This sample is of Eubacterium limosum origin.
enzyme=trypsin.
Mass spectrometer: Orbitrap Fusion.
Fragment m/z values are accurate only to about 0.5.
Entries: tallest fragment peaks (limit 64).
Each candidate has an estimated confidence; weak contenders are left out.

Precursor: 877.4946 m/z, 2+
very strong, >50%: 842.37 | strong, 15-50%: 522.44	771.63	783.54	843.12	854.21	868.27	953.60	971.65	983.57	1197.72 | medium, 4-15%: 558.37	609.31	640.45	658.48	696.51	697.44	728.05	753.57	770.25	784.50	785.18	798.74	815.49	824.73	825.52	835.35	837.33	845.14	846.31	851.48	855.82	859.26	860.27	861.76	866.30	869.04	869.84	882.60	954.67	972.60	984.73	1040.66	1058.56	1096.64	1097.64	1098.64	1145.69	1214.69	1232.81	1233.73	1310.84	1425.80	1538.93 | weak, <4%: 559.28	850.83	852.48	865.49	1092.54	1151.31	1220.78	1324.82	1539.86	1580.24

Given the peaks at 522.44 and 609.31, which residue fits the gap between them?
The gap equals 86.87 and corresponds to serine (S), which has a residue mass of 87.03.

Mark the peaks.
mz,ion
522.44,y4
609.31,y5
696.51,y6
783.54,y7
882.60,y8
983.57,y9
1096.64,y10
1197.72,y11
1310.84,y12
1425.80,y13
1538.93,y14
770.25,y14^2
658.48,b6
771.63,b7
971.65,b9
1058.56,b10
1145.69,b11
1232.81,b12
865.49,y8-NH3
640.45,b6-H2O
753.57,b7-H2O
953.60,b9-H2O
1040.66,b10-H2O
1214.69,b12-H2O
784.50,y7 isotope
972.60,b9 isotope
984.73,y9 isotope
1097.64,y10 isotope
1233.73,b12 isotope
1539.86,y14 isotope

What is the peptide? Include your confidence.
SKLDLTLTVSSSPHIR, probability 0.99